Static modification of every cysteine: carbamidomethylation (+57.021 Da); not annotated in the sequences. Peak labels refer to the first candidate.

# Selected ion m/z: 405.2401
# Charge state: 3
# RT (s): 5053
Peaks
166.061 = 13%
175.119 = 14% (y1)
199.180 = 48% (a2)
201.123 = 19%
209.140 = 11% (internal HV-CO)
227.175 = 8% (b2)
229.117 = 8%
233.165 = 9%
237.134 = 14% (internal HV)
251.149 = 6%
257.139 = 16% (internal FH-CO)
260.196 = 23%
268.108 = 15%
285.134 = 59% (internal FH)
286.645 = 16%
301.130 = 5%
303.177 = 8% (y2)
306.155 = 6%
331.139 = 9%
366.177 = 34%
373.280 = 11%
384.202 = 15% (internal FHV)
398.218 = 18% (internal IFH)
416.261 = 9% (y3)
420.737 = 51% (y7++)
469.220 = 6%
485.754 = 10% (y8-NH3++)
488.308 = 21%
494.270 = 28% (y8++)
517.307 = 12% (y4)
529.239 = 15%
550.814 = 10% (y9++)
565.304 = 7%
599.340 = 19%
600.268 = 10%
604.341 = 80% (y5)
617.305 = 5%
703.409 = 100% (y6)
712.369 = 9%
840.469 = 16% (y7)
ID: LIFHVSTLQR
Reliability: 99%
Mods: none; Elemental formula: C56H92N16O14; Theoretical neutral mass: 1212.6979 Da; Organism: Aquifex aeolicus; Stretches of unproven order: none
Apparently also in the isolation window: DLHYAQDLIK (3+), giving 229.117 [b2], 260.196 [y2], 366.177 [b3], 373.280 [y3], 488.308 [y4], 529.239 [b4]

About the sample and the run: The sample analysed here came from Aquifex aeolicus. The sample: strain: VF5; material: cells; medium: SME mineral medium with thiosulfate under H2/CO2; time: late exponential phase; extract: total protein extract (5% SDS), S-Trap digestion. Protein digestion was performed with trypsin. Fragmentation was carried out by HCD, with Q Exactive as the instrument.